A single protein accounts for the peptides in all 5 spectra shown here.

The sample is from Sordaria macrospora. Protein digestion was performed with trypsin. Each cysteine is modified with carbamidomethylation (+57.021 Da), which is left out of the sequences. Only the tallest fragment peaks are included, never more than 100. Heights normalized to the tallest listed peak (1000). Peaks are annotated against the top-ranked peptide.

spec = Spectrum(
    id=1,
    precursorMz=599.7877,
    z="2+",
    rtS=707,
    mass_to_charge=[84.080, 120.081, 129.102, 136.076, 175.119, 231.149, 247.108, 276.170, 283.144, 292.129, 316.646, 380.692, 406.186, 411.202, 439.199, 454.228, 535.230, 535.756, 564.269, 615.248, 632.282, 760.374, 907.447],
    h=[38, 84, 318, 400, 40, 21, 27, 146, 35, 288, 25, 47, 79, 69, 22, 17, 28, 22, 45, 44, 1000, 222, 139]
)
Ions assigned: 175.119 [y1+] | 406.186 [y3+] | 535.230 [y4+] | 632.282 [y5+] | 316.646 [y5++] | 760.374 [y6+] | 380.692 [y6++] | 907.447 [y7+] | 454.228 [y7++] | 535.756 [y8++] | 564.269 [y9++] | 292.129 [b3+] | 439.199 [b4+] | 411.202 [a4+] | 276.170 [FK internal] | 84.080 [immonium K-NH3] | 120.081 [immonium F] | 136.076 [immonium Y]
Shortlist: {"AGYFKPEACR": "secure"}

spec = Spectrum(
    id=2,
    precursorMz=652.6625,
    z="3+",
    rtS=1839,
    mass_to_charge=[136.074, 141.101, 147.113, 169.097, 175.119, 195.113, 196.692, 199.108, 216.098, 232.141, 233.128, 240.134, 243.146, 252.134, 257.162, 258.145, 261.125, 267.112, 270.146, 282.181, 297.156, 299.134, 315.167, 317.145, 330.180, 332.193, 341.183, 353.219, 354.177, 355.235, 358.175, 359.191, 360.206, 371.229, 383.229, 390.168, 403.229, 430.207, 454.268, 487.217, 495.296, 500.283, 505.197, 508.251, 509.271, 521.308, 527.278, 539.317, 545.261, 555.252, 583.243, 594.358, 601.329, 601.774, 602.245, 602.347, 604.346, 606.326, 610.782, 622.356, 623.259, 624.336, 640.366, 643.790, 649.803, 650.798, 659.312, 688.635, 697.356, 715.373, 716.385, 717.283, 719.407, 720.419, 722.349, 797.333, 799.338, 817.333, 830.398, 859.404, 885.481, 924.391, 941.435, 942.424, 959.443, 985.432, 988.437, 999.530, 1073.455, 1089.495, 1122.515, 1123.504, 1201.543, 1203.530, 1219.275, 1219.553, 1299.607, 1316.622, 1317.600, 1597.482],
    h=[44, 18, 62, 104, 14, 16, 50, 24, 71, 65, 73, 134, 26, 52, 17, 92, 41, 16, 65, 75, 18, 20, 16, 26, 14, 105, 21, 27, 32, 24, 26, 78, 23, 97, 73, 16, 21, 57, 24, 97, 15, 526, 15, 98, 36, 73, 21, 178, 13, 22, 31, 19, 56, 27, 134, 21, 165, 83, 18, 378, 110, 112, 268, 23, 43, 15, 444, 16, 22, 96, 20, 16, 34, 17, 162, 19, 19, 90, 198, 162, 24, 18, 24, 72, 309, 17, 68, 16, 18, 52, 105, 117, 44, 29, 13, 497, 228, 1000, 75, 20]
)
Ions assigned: 147.113 [y1+] | 332.193 [y3+] | 403.229 [y4+] | 500.283 [y5+] | 601.329 [y6+] | 715.373 [y7+] | 830.398 [y8+] | 959.443 [y9+] | 1122.515 [y10+] | 1219.553 [y11+] | 1316.622 [y12+] | 258.145 [b2+] | 359.191 [b3+] | 527.278 [b5+] | 640.366 [b6+] | 257.162 [y2-H2O+] | 315.167 [y3-NH3+] | 697.356 [y7-H2O+] | 941.435 [y9-H2O+] | 942.424 [y9-NH3+] | 1201.543 [y11-H2O+] | 601.774 [y11-NH3++] | 649.803 [y12-H2O++] | 240.134 [b2-H2O+] | 341.183 [b3-H2O+] | 509.271 [b5-H2O+] | 622.356 [b6-H2O+] | 719.407 [b7-H2O+] | 360.206 [b7-H2O++] | 141.101 [PA-CO internal] | 169.097 [PA internal] | 195.113 [PP internal] | 199.108 [TP internal] | 216.098 [NT internal] | 233.128 [PY-CO internal] | 252.134 [TPA-H2O internal] | 261.125 [PY internal] | 270.146 [TPA internal] | 282.181 [PAL internal] | 354.177 [PAGQ internal] | 358.175 [PPY internal] | 383.229 [TPAL internal] | 390.168 [PYE internal] | 487.217 [PPYE internal] | 505.197 [PYED internal] | 602.245 [PPYED internal] | 136.074 [immonium Y]
Shortlist: {"EKTPALPPYEDNTPAGQK": "secure"}

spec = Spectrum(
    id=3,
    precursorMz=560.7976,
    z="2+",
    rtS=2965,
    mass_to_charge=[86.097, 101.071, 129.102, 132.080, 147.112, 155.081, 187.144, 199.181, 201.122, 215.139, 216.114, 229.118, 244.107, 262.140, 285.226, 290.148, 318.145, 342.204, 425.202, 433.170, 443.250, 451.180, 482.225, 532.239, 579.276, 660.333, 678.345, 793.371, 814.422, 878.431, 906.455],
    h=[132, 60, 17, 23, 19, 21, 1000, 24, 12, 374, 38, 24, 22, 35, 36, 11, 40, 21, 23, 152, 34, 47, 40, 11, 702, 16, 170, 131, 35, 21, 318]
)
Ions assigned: 147.112 [y1+] | 262.140 [y2+] | 425.202 [y3+] | 482.225 [y4+] | 579.276 [y5+] | 678.345 [y6+] | 793.371 [y7+] | 906.455 [y8+] | 215.139 [b2+] | 443.250 [b4+] | 129.102 [y1-H2O+] | 660.333 [y6-H2O+] | 187.144 [a2+] | 155.081 [PG internal] | 201.122 [LD-CO internal] | 229.118 [LD internal] | 318.145 [PGY internal] | 342.204 [LLD internal] | 433.170 [PGYD internal] | 86.097 [immonium L/I]
Shortlist: {"TLLDVPGYDK": "secure"}

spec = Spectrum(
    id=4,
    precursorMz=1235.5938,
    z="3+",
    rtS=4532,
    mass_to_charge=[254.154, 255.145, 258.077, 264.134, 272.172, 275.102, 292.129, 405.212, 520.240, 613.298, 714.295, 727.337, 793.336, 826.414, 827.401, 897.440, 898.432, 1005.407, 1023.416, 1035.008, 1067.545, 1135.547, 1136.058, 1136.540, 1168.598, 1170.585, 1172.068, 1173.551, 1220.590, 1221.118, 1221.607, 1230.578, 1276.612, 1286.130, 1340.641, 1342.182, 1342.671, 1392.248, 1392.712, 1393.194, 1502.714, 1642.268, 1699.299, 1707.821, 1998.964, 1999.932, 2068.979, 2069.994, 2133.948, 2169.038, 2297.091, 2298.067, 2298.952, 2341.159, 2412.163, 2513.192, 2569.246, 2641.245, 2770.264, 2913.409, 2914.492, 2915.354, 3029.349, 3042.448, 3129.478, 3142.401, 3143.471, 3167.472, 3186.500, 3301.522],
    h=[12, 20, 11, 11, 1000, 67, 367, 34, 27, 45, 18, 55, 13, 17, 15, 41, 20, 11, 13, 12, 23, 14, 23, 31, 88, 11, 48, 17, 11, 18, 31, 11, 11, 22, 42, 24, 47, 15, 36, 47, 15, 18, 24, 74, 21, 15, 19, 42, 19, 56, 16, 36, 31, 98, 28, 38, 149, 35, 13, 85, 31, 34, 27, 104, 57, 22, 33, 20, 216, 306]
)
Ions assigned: 272.172 [y2+] | 613.298 [y5+] | 727.337 [y6+] | 826.414 [y7+] | 897.440 [y8+] | 1067.545 [y10+] | 1168.598 [y11+] | 1340.641 [y13+] | 2169.038 [y20+] | 1135.547 [y21++] | 2341.159 [y22+] | 1220.590 [y23++] | 2569.246 [y24+] | 292.129 [b2+] | 405.212 [b3+] | 520.240 [b4+] | 793.336 [b7+] | 1023.416 [b9+] | 255.145 [y2-NH3+] | 1276.612 [y24-NH3++] | 3167.472 [y30-H2O+] | 1642.268 [y31-NH3++] | 275.102 [b2-NH3+] | 1005.407 [b9-H2O+] | 3301.522 [b31-NH3+] | 264.134 [a2+] | 1136.058 [y21++ isotope]
Shortlist: {"YQIDGSEETIEVATTRPETMLGDTGIAVNPEDPR": "secure"}

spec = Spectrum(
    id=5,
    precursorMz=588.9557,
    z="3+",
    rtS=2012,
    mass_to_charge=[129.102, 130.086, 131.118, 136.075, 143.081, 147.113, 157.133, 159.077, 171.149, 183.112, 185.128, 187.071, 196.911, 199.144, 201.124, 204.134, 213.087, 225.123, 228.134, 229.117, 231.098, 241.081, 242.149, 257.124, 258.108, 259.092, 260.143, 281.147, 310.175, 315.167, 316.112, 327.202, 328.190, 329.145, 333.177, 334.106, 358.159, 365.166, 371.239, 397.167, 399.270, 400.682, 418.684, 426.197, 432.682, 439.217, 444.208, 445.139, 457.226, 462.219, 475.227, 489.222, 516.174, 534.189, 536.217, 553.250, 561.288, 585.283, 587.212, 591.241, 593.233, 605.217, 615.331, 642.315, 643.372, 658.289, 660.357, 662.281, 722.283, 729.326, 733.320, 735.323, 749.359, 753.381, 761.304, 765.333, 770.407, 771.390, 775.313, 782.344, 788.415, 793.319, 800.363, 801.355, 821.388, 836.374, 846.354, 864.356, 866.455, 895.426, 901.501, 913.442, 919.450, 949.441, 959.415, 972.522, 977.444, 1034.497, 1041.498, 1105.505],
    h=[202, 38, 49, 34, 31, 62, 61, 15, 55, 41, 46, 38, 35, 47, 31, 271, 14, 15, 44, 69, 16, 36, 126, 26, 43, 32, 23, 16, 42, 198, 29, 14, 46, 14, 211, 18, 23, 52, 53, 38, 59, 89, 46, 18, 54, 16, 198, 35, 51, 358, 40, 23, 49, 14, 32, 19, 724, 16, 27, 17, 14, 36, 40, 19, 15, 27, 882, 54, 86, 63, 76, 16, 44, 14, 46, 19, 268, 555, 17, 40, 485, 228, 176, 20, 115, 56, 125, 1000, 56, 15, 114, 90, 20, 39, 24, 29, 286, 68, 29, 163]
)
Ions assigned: 147.113 [y1+] | 204.134 [y2+] | 333.177 [y3+] | 462.219 [y4+] | 561.288 [y5+] | 281.147 [y5++] | 660.357 [y6+] | 788.415 [y7+] | 901.501 [y8+] | 260.143 [b2+] | 536.217 [b4+] | 722.283 [b6+] | 793.319 [b7+] | 397.167 [b7++] | 864.356 [b8+] | 432.682 [b8++] | 977.444 [b9+] | 489.222 [b9++] | 1105.505 [b10+] | 553.250 [b10++] | 129.102 [y1-H2O+] | 130.086 [y1-NH3+] | 315.167 [y3-H2O+] | 444.208 [y4-H2O+] | 770.407 [y7-H2O+] | 771.390 [y7-NH3+] | 658.289 [b6-CH4SO+] | 729.326 [b7-CH4SO+] | 775.313 [b7-H2O+] | 800.363 [b8-CH4SO+] | 846.354 [b8-H2O+] | 913.442 [b9-CH4SO+] | 1041.498 [b10-CH4SO+] | 801.355 [b15-NH3++] | 949.441 [a9+] | 143.081 [AA internal] | 157.133 [AL-CO internal] | 159.077 [GE-CO internal] | 171.149 [VV-CO internal] | 185.128 [AL internal] | 187.071 [GE internal] | 199.144 [VV internal] | 201.124 [VE-CO internal] | 228.134 [QV internal] | 229.117 [VE internal] | 231.098 [EE-CO internal] | 241.081 [EE-H2O internal] | 242.149 [LQ internal] | 258.108 [GEA internal] | 259.092 [EE internal] | 316.112 [EEG internal] | 327.202 [QVV internal] | 329.145 [GEAA internal] | 334.106 [EM(ox)G internal] | 358.159 [VEE internal] | 457.226 [VVEE internal]
Shortlist: {"MKEM(ox)GEAALQVVEEGK": "probable", "M(ox)KEMGEAALQVVEEGK": "outside chance"}
These differ only in where the modification sits.

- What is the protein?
  Valine--tRNA ligase, mitochondrial (SMACR_05409, A0A8S8ZMW2).

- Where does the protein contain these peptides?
  EKTPALPPYEDNTPAGQK (102-119), AGYFKPEACR (149-158), TLLDVPGYDK (327-336), YQIDGSEETIEVATTRPETMLGDTGIAVNPEDPR (348-381), MKEMGEAALQVVEEGK (508-523).

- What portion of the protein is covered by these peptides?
  88 out of 1086 residues (8%).